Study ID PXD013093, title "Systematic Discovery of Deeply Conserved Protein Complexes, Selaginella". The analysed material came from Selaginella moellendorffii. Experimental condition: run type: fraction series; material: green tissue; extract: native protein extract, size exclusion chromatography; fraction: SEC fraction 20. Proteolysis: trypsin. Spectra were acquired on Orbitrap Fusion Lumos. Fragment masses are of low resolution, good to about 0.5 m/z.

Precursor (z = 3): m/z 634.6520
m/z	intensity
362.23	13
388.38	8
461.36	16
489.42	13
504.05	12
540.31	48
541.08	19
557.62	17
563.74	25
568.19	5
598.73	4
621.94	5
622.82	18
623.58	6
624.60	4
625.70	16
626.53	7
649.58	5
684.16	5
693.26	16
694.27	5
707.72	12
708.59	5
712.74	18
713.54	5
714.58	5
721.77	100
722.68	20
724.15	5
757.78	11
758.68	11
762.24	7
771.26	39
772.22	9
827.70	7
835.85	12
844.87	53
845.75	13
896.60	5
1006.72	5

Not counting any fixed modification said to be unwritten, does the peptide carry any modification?
No reportable modification.

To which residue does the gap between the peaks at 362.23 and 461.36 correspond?
Peak-to-peak difference 99.13; matches valine (V), residue mass 99.07.

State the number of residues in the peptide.
It has 18 residues.

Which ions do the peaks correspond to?
388.38 [y4], 489.42 [y5], 1006.72 [y10], 504.05 [y10^2], 568.19 [y11^2], 649.58 [y12^2], 693.26 [y13^2], 721.77 [y14^2], 771.26 [y15^2], 844.87 [y16^2], 563.74 [y16^3], 362.23 [b3], 461.36 [b4], 896.60 [b8], 707.72 [b13^2], 757.78 [b14^2], 684.16 [y13-H2O^2]

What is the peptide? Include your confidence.
#1 DVFVGSYKPSDAFTGGVR (99%)

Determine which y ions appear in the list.
y4, y5, y10, y11, y12, y13, y14, y15 and y16.

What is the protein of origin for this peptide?
etheroleic acid synthase (SELMODRAFT_114146, D8SDD7), residues 81 to 98 (shared; other genes: 1).